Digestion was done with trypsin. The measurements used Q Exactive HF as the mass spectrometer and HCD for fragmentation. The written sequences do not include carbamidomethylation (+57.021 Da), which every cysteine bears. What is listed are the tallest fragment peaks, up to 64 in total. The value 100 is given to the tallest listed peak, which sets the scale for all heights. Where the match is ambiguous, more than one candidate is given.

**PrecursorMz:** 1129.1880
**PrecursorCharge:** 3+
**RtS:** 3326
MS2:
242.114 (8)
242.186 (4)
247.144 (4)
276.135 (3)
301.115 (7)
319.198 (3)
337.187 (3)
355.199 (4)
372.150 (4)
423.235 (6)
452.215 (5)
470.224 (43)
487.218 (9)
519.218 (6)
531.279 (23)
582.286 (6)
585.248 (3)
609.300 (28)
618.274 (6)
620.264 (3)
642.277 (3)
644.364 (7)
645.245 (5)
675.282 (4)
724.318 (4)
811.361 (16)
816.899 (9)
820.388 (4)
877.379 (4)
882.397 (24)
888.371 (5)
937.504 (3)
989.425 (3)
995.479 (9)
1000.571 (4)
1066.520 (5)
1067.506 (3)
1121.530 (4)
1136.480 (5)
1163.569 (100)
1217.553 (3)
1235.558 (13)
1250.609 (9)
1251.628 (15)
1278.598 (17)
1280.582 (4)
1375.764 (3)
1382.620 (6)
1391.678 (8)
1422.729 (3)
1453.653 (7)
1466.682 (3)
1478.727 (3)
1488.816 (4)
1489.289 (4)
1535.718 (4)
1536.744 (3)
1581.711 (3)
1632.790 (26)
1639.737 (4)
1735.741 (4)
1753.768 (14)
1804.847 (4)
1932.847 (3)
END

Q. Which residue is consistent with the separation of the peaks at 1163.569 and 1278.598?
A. The difference is 115.029, which corresponds to aspartate (D), residue mass 115.027.

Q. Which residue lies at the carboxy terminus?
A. Arginine (R).

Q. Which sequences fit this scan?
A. DGDKGGDKDTFVFAGAGDPGSLDPALASDGETFR 0.99

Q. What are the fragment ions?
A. 1163.569 [y11], 470.224 [int(PGSLD)], 609.300 [y5], 1632.790 [y16], 882.397 [y8], 1278.598 [y12], 811.361 [y7], 1753.768 [b18], 1235.558 [b12], 816.899 [y16(2+)], 995.479 [y9], 1391.678 [y13], 242.114 [int(PGS)], 301.115 [int(GAGD)], 1453.653 [b14], 423.235 [y3], 1382.620 [b13], 582.286 [y11(2+)], 618.274 [b12(2+)], 1066.520 [y10], 645.245 [b7], 888.371 [b9], 1136.480 [b11], 724.318 [y6], 355.199 [int(PGSL)], 1535.718 [y15], 877.379 [b18(2+)], 1804.847 [y18], 1735.741 [b18-18], 247.144 [int(FV)], 276.135 [int(FAG)], 1067.506 [y22-17(2+)], 1581.711 [b16], 1478.727 [y14], 989.425 [b10], 1217.553 [b12-18]

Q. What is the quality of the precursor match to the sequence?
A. Using the theoretical m/z of 1129.1867, one obtains an error of +1.2 ppm.

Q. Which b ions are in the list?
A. b7, b9, b10, b11, b12, b13, b14, b16 and b18.

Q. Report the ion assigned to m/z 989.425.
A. mz=989.425; ion=b10; description=the first 10 residues (DGDKGGDKDT), charge 1+

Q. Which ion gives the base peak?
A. The peak at m/z 1163.569 is y11: the last 11 residues (PALASDGETFR), charge 1+.